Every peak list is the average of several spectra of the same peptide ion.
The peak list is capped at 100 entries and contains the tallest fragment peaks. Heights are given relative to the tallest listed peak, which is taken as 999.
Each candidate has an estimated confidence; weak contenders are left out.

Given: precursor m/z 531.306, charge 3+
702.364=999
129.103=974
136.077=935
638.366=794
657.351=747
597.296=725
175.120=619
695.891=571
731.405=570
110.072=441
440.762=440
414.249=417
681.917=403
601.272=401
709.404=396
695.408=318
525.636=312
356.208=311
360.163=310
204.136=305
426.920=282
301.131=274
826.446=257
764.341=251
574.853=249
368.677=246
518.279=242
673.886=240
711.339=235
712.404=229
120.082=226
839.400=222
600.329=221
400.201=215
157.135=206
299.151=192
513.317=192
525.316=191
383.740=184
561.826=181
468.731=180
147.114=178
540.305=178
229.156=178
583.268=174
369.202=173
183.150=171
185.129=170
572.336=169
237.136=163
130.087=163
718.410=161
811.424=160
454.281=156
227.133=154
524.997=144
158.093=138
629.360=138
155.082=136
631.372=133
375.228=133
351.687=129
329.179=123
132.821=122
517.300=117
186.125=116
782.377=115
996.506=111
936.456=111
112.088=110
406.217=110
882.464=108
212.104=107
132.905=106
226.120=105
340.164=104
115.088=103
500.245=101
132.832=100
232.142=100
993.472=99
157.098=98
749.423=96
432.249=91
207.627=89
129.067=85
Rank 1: LAERLENPRVPAAR
P(correct): 99%
Elemental formula: C68H118N24O20
Share of listed intensity explained: 32%
Residues the ladder does not order: L1-A2, L5-E6, P8-R9
Fragment assignments: 638.366 (b11^2); 175.120 (y1); 695.891 (y12-NH3^2); 731.405 (y13-NH3^2); 440.762 (y8^2); 414.249 (y4); 709.404 (b13^2); 525.636 (p-NH3^3); 426.920 (y11^3); 826.446 (b7); 673.886 (b12^2); 712.404 (b6); 157.135 (a2); 513.317 (y5); 383.740 (y7^2); 561.826 (y10^2); 540.305 (b9^2); 185.129 (b2); 158.093 (y1-NH3); 629.360 (b11-H2O^2); 375.228 (y7-NH3^2); 112.088 (imm. R-NH3); 432.249 (y8-NH3^2); 207.627 (y4^2)

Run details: The sample analysed here came from Escherichia coli. The method of fragmentation was HCD.